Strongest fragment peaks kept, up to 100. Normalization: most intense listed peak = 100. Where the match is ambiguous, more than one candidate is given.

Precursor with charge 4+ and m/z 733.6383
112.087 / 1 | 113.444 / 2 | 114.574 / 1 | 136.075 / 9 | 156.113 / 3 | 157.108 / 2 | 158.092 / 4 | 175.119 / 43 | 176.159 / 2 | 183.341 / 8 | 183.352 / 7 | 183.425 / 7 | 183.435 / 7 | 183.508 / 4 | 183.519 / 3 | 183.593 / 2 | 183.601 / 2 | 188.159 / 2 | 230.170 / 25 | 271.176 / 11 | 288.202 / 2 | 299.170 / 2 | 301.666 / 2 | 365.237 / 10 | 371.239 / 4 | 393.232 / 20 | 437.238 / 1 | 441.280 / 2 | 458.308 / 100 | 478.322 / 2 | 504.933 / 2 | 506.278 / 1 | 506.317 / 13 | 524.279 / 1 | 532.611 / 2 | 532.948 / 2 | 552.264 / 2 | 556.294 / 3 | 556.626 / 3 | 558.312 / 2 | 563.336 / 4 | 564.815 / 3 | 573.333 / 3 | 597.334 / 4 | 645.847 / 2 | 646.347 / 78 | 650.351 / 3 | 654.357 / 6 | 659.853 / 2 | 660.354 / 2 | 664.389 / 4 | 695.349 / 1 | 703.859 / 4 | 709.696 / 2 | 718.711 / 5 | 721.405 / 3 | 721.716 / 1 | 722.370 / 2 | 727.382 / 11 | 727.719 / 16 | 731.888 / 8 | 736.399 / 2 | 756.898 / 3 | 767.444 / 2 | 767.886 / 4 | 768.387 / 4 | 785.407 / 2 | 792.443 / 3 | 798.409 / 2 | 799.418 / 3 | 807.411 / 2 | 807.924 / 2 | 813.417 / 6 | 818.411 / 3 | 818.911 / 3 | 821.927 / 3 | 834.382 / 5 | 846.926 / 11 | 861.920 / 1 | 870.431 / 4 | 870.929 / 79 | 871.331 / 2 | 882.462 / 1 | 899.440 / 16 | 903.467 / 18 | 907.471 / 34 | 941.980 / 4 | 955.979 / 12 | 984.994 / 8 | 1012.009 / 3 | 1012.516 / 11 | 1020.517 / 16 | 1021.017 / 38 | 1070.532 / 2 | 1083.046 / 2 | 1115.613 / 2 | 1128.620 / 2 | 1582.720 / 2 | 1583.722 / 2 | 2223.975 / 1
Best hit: (+229.16)-GAEIGAHLHPWNTPPIEDLGPEPVR (confidence 0.90)
Chemical formula: C130[13C]4H204N35[15N]O38
Monoisotopic mass: 2930.5242 Da
Error: -0.0 ppm
Share of listed intensity explained: 14%
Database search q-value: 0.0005
Order taken from the database: G1-H9, P10-N12, P14-E17, P21-E22, P23-V24
Explained peaks: 175.119 (y1), 371.239 (y3), 597.334 (y5), 299.170 (y5^2+), 654.357 (y6), 767.444 (y7), 882.462 (y8), 659.853 (y12^2+), 1115.613 (b9), 558.312 (b9^2+), 756.898 (b12^2+), 504.933 (b12^3+), 807.411 (b13^2+), 1083.046 (b18^2+), 722.370 (b18^3+), 157.108 (y1-H2O), 158.092 (y1-NH3), 798.409 (b13-H2O^2+), 112.087 (immonium R-NH3), 230.170 (whole tag), 660.354 (y12^2+ isotope)

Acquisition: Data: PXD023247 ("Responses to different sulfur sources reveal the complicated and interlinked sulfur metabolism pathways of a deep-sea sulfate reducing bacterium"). The sample was prepared from Oceanidesulfovibrio marinus. The sample: run type: fraction series; strain: CS1; material: cells. The proteins were cleaved with trypsin. The instrument was Q Exactive Plus, and the fragmentation method was HCD.